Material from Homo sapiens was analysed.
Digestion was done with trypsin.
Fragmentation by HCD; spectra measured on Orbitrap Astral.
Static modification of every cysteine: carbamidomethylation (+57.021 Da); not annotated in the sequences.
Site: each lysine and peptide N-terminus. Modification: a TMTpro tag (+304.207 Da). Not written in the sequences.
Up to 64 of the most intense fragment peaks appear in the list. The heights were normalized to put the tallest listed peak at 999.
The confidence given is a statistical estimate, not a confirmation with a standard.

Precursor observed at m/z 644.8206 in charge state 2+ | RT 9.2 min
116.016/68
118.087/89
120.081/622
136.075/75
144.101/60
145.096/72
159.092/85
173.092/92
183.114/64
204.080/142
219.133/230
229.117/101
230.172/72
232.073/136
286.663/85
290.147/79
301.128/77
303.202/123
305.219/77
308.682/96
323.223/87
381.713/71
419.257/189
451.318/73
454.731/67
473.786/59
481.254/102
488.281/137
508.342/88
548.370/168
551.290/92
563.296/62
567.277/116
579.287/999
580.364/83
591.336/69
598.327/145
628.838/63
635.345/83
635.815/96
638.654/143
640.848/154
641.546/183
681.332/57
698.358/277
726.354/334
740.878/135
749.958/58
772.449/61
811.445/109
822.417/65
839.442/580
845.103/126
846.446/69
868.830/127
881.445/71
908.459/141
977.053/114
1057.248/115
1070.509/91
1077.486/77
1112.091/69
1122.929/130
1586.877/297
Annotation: 118.087 [y1], 120.081 [immonium F], 145.096 [internal-AT-CO], 173.092 [internal-AT], 204.080 [internal-CA-CO], 219.133 [y2], 232.073 [internal-CA], 419.257 [b1], 551.290 [a2], 579.287 [b2], 635.815 [p-H2O++], 698.358 [a3], 726.354 [b3], 811.445 [a4], 822.417 [b4-NH3], 839.442 [b4], 1070.509 [b6]
Sequence: NCFLCATV
Match confidence: secure
Competing matches: none close
Modified residues: only the fixed ones | Mass error: -0.8 ppm | Bonds covered: 6 of 7 | Protein match: Exocyst complex component 1 (EXOC1, Q9NV70) | Position in protein: 35-42 | Protein's organism: Homo sapiens | Residues the ladder does not order: C5-A6